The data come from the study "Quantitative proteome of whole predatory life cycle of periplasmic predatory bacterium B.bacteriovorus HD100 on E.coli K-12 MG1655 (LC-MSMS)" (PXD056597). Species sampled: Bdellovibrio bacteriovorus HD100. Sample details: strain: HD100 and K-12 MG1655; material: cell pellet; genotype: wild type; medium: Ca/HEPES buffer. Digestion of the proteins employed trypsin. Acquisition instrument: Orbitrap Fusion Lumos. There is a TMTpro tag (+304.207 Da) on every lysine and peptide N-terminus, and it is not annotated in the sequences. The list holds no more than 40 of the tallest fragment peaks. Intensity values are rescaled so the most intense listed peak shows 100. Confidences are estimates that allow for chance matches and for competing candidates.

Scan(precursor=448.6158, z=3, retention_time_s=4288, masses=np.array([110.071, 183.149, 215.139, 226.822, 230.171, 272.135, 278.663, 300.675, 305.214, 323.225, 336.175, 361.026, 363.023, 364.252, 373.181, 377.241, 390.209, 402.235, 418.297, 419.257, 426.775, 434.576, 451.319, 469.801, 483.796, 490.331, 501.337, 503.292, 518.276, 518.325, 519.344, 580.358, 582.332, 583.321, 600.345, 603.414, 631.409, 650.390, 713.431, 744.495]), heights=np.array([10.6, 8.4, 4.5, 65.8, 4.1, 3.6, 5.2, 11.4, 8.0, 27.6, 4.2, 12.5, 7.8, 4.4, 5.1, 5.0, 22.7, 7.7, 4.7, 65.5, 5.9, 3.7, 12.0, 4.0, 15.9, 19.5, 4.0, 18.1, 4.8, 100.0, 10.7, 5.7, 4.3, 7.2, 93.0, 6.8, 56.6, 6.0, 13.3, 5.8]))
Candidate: NVLLPLTNR
Estimated confidence: 99%
Modifications: only the fixed ones | Chemical formula: C54[13C]7H107N15[15N]2O16 | Backbone bonds with an ion: 6 of 8 | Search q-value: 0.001 | Protein match: Valine--tRNA ligase (valS, Q6MQK8) | Species: Bdellovibrio bacteriovorus | Residues whose order the peaks leave open: T7-R9
Peak annotations:
  390.209 y3
  503.292 y4
  600.345 y5
  300.675 y5²⁺
  713.431 y6
  419.257 b1
  518.325 b2
  631.409 b3
  744.495 b4
  272.135 y2-NH3
  373.181 y3-NH3
  582.332 y5-H2O
  583.321 y5-NH3
  490.331 a2
  603.414 a3
  215.139 internal LT
  305.214 cleaved tag